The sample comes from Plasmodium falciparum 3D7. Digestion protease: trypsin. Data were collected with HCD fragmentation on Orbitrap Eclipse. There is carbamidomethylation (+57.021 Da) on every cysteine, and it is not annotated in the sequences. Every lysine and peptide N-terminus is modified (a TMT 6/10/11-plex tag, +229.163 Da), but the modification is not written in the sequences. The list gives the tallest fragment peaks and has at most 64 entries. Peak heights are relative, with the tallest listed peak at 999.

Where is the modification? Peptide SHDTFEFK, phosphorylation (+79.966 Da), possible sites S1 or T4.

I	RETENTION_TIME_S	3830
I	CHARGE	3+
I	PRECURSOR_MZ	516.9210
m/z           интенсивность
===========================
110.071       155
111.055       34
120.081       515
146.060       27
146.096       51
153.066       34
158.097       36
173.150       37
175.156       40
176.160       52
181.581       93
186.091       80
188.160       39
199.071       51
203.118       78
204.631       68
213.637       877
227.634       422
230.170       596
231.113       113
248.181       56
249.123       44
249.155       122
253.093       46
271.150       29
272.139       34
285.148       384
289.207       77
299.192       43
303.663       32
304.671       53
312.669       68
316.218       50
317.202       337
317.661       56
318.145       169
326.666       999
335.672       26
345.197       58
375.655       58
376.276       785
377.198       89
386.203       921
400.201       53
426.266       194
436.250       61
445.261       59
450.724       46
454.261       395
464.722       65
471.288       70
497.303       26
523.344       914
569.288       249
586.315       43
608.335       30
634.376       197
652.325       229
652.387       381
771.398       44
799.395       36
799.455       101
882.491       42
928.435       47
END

Position of the modification: T4. Written out: SHDT(ph)FEFK. Putting the modification on T4 matches b2++ at 227.634, b3++ at 285.148 and b2 at 454.261; putting it on S1 does not.

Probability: 0.99
Peaks accounted for: 110.071 Imm-H, 120.081 Imm-F, 227.634 b2++, 230.170 tag ion, 253.093 int HD, 285.148 b3++, 289.207 a1, 317.202 b1, 326.666 b4-H3PO4++, 375.655 b4++, 376.276 y1, 400.201 b5-H3PO4++, 426.266 a2, 436.250 b2-H2O, 454.261 b2, 464.722 b6-H3PO4++, 523.344 y2, 569.288 b3, 634.376 y3-H2O, 652.325 b4-H3PO4, 652.387 y3, 799.395 b5-H3PO4, 799.455 y4, 882.491 y5-H3PO4, 928.435 b6-H3PO4